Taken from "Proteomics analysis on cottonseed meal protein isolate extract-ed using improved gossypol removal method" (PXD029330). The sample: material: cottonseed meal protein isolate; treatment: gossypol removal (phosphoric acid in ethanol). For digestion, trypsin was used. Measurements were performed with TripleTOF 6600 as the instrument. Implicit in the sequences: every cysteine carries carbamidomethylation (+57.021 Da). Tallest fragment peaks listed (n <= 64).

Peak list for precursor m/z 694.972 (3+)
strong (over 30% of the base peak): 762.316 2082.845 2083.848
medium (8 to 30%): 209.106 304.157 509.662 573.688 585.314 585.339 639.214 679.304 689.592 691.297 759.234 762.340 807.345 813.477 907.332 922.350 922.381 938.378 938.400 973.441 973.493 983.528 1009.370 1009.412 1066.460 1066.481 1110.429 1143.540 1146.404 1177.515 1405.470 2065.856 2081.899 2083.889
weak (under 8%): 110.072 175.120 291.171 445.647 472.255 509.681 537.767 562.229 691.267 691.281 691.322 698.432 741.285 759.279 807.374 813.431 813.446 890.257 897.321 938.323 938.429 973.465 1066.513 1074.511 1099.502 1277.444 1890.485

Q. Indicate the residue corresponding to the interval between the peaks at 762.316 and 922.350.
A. Observed 160.034, residue mass 160.031, matched to cysteine (C) with carbamidomethylation.

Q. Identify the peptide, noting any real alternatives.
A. RESVILDCTSCAEEEER
Est. probability: 0.99
Could also be: -

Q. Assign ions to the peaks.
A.
175.120	y1
304.157	y2
691.297	y5
762.316	y6
922.350	y7
1009.370	y8
1110.429	y9
472.255	b4
585.339	b5
698.432	b6
813.446	b7
973.465	b8
1074.511	b9
537.767	b9++
741.285	y12-NH3++
1143.540	b10-H2O

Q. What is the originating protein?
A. Vicilin-like seed storage protein At2g18540 isoform X1 (LOC107896407, A0A1U8IG12), residues 416 to 432 (other genes whose proteins hold it: 1).

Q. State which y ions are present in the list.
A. y1, y2, y5, y6, y7, y8 and y9.

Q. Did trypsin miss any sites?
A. n = 1; after R1.